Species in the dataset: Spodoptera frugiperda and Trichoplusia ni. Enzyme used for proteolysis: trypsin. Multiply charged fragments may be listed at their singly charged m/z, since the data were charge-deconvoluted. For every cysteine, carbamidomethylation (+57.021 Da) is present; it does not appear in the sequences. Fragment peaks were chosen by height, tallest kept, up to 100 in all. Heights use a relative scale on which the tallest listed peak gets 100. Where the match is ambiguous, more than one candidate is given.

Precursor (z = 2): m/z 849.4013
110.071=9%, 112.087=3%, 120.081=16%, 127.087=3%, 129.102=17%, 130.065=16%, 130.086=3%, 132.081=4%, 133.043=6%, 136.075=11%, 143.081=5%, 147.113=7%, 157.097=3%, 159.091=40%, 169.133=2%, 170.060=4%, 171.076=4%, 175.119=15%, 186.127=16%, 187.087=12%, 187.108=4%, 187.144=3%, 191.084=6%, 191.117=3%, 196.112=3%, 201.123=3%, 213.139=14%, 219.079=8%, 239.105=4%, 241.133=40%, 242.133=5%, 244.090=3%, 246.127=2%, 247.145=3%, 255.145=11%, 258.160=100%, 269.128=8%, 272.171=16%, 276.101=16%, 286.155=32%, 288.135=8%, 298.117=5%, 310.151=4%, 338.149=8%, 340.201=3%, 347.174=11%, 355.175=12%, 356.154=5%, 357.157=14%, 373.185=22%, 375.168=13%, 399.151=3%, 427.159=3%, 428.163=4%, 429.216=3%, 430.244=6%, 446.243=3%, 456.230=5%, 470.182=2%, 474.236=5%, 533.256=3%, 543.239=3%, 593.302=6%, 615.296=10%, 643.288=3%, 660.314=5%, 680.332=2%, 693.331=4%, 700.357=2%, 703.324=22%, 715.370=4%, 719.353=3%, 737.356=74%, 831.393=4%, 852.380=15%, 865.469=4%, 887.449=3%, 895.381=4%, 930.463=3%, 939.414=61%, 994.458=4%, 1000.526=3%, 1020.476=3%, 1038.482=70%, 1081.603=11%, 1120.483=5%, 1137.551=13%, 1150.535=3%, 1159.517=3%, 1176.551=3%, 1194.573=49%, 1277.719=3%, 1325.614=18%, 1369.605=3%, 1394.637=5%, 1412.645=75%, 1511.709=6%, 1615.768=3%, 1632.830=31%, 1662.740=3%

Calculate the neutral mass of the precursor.
1696.788 Da, i.e. (m/z − 1.00728) × 2.

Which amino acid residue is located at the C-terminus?
The residue is arginine (R).

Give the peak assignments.
112.087 immonium R-NH3 | 129.102 internal GV-CO | 136.075 immonium Y | 157.097 internal GV | 159.091 immonium W | 175.119 y1 | 187.108 internal VS | 191.084 internal SM-CO | 219.079 internal SM | 255.145 y2-NH3 | 258.160 a2 | 272.171 y2 | 276.101 internal SMG | 286.155 b2 | 288.135 internal MGV | 355.175 b3-H2O | 373.185 b3 | 375.168 internal VSMG | 430.244 y4 | 543.239 b5-H2O | 593.302 y5 | 660.314 b6 | 680.332 y6 | 737.356 y7 | 852.380 y8 | 939.414 y9 | 1020.476 y10-H2O | 1038.482 y10 | 1137.551 y11 | 1194.573 y12 | 1325.614 y13 | 1394.637 y14-H2O | 1412.645 y14 | 1511.709 y15

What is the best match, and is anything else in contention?
#1 WVSMGVVSDGSYGTPR, 99%

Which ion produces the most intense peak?
Ion a2 is the peak at m/z 258.160: the first 2 residues (WV), charge 1+, minus CO.

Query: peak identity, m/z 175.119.
It is y1 at m/z 175.119: the last residue (R), charge 1+.

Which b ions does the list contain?
b2, b3 and b6.